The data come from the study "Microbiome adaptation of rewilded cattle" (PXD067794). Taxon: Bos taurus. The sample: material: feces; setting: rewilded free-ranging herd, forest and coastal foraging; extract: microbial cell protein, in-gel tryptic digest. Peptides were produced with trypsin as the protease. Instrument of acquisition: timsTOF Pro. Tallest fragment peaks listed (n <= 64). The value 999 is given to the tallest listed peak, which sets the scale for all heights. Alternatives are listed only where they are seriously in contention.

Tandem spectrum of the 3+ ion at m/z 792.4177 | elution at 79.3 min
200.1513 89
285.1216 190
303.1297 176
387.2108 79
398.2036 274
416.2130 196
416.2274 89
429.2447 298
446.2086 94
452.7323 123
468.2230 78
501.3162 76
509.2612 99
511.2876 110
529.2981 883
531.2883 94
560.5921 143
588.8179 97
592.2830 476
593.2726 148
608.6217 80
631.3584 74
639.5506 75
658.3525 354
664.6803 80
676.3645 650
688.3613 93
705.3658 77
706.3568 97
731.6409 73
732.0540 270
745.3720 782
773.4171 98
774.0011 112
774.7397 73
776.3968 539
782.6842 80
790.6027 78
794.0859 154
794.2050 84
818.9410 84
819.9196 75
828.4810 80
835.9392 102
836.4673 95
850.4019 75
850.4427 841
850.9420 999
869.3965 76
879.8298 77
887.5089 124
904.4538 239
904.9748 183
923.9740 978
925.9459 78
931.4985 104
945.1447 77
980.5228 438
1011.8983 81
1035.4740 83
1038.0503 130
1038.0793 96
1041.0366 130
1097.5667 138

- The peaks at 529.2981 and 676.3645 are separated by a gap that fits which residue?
  It works out to 147.0664, which fits phenylalanine (F) (residue mass 147.0684).

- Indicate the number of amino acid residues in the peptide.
  21 residues in total.

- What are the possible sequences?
  1. NSTIIFPLPIDM[Oxidation]LQAIM[Dioxidation]GPKQ | 85%
2. something unlisted | 15%

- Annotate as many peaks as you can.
  b3-H2O (285.12); b3 (303.13); b4-H2O (398.20); b4 (416.21); y4 (429.24); internal-M[Dioxidation]GPK (446.21); y8²⁺ (452.73); b5-H2O (511.29); b5 (529.30); y5 (592.28); b6-H2O (658.35); b6 (676.36); y6 (705.37); y13²⁺ (745.37); b7 (773.42); y7 (776.40); y15²⁺ (850.44); y15²⁺ M+1 (850.94); y8 (904.45); y16²⁺ (923.97); y17²⁺ (980.52)

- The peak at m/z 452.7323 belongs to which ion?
  That's y8²⁺ at m/z 452.7323, in other words the last 8 residues (QAIMGPKQ), charge 2+.